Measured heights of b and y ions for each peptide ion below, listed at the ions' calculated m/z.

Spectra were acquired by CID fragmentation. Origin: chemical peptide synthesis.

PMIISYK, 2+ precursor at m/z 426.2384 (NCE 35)
754.417 | 31 "y6"
705.364 | 1 "b6"
623.376 | 100 "y5"
542.301 | 2 "b5"
510.292 | 24 "y4"
455.269 | 3 "b4"
397.208 | 11 "y3"
377.712 | 1 "y6++"
342.185 | 11 "b3"
312.192 | 1 "y5++"
310.176 | 2 "y2"
229.101 | 31 "b2"
147.113 | 2 "y1"

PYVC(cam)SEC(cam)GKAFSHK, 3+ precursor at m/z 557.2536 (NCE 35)
1386.582 | 1 "b12"
1310.562 | 1 "y11"
1299.550 | 1 "b11"
1152.481 | 1 "b10"
1150.531 | 1 "y10"
1081.444 | 1 "b9"
1063.499 | 1 "y9"
953.349 | 1 "b8"
934.456 | 2 "y8"
896.328 | 1 "b7"
786.850 | 38 "y13++"
774.426 | 3 "y7"
762.324 | 23 "b13++"
736.297 | 3 "b6"
717.404 | 1 "y6"
705.319 | 100 "y12++"
693.794 | 1 "b12++"
655.784 | 40 "y11++"
607.254 | 1 "b5"
589.309 | 6 "y5"
576.744 | 3 "b10++"
575.769 | 8 "y10++"
532.253 | 2 "y9++"
520.222 | 4 "b4"
518.272 | 4 "y4"
467.732 | 7 "y8++"
387.716 | 1 "y7++"
371.204 | 2 "y3"
360.192 | 9 "b3"
359.206 | 1 "y6++"
295.158 | 1 "y5++"
284.172 | 1 "y2"
261.123 | 25 "b2"
259.640 | 1 "y4++"
186.106 | 1 "y3++"

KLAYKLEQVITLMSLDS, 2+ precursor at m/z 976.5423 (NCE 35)
978.518 | 1 "y9"
924.021 | 100 "b16++"
912.495 | 3 "y16++"
879.449 | 6 "y8"
866.508 | 23 "b15++"
846.508 | 11 "b7"
820.434 | 2 "y14++"
809.965 | 19 "b14++"
766.449 | 31 "b13++"
766.365 | 31 "y7"
717.466 | 9 "b6"
700.929 | 8 "b12++"
665.317 | 7 "y6"
644.387 | 4 "b11++"
604.382 | 5 "b5"
593.863 | 3 "b10++"
552.233 | 8 "y5"
537.321 | 1 "b9++"
476.287 | 5 "b4"
421.193 | 3 "y4"
334.161 | 1 "y3"
313.223 | 1 "b3"

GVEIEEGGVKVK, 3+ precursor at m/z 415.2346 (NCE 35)
845.473 | 1 "y8"
716.430 | 1 "y7"
657.309 | 1 "b6"
587.388 | 1 "y6"
549.295 | 1 "b11++"
544.303 | 100 "y10++"
530.366 | 1 "y5"
528.266 | 1 "b5"
499.761 | 1 "b10++"
479.782 | 17 "y9++"
473.345 | 1 "y4"
423.240 | 3 "y8++"
399.224 | 3 "b4"
374.276 | 1 "y3"
358.719 | 2 "y7++"
294.197 | 1 "y6++"
286.140 | 3 "b3"
265.687 | 1 "y5++"
246.181 | 1 "y2"
157.097 | 11 "b2"
147.113 | 1 "y1"

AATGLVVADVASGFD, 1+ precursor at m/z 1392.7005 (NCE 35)
1321.663 | 1 "y14"
1259.663 | 100 "b14"
1250.626 | 3 "y13"
1149.579 | 2 "y12"
1112.595 | 19 "b13"
1092.557 | 1 "y11"
1055.573 | 18 "b12"
979.473 | 5 "y10"
968.541 | 38 "b11"
897.504 | 42 "b10"
880.405 | 10 "y9"
798.436 | 23 "b9"
781.336 | 8 "y8"
710.299 | 1 "y7"
683.409 | 6 "b8"
612.372 | 5 "b7"
595.272 | 2 "y6"
513.303 | 5 "b6"
496.204 | 4 "y5"
425.167 | 1 "y4"

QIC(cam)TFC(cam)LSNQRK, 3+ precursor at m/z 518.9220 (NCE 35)
1052.531 | 1 "y8"
923.411 | 1 "b7"
905.462 | 2 "y7"
810.327 | 1 "b6"
745.432 | 4 "y6"
713.850 | 3 "y11++"
704.827 | 4 "b11++"
657.308 | 100 "y10++"
650.297 | 3 "b5"
632.347 | 10 "y5"
577.293 | 93 "y9++"
545.315 | 4 "y4"
526.769 | 42 "y8++"
503.228 | 4 "b4"
453.235 | 32 "y7++"
431.272 | 3 "y3"
402.181 | 7 "b3"
373.219 | 9 "y6++"
316.677 | 8 "y5++"
303.214 | 3 "y2"
273.161 | 3 "y4++"
242.150 | 7 "b2"
216.140 | 1 "y3++"
152.111 | 1 "y2++"
147.113 | 1 "y1"